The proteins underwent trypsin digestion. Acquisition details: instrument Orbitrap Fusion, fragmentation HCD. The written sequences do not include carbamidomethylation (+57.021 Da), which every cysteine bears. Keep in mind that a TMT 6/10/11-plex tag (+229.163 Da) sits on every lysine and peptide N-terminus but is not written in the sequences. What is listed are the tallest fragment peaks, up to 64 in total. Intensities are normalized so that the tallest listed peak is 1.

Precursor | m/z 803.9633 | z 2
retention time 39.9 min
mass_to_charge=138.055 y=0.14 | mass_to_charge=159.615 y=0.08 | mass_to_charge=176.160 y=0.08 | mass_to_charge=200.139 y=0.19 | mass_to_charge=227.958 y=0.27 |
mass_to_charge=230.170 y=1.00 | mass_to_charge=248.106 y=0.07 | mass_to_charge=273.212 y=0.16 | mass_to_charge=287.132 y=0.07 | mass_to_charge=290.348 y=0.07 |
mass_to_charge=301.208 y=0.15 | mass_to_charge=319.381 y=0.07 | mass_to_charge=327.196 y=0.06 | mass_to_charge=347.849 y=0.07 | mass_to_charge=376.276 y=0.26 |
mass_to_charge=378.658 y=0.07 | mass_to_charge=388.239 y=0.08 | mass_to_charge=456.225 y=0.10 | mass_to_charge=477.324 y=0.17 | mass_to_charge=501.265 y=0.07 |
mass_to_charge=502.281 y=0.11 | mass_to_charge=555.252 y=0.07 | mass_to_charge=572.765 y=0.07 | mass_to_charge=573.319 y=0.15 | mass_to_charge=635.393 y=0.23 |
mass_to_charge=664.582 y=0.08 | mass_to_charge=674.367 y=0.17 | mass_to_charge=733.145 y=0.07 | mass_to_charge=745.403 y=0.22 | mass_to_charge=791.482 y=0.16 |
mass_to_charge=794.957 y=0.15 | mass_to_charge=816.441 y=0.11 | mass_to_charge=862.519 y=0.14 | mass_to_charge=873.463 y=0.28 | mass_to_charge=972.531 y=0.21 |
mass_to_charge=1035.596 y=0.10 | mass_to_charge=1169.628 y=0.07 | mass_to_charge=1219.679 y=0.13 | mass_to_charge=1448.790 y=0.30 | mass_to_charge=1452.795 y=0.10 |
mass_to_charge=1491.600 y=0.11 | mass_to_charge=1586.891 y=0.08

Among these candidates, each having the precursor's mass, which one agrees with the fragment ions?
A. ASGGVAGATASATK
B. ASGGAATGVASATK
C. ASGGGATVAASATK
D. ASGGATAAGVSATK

It's D: ASGGATAAGVSATK. Matched b and y ions per candidate: 8 for A, 11 for B, 8 for C and 15 for D.

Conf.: high, 99%
Fragment matches:
- y1, 376.276
- y2, 477.324
- y4, 635.393
- y6, 791.482
- y7, 862.519
- y12, 1219.679
- b1, 301.208
- b2, 388.239
- b4, 502.281
- b5, 573.319
- b6, 674.367
- b7, 745.403
- b8, 816.441
- b9, 873.463
- b10, 972.531
- a1, 273.212
- prec-H2O 2+, 794.957
- intact tag, 230.170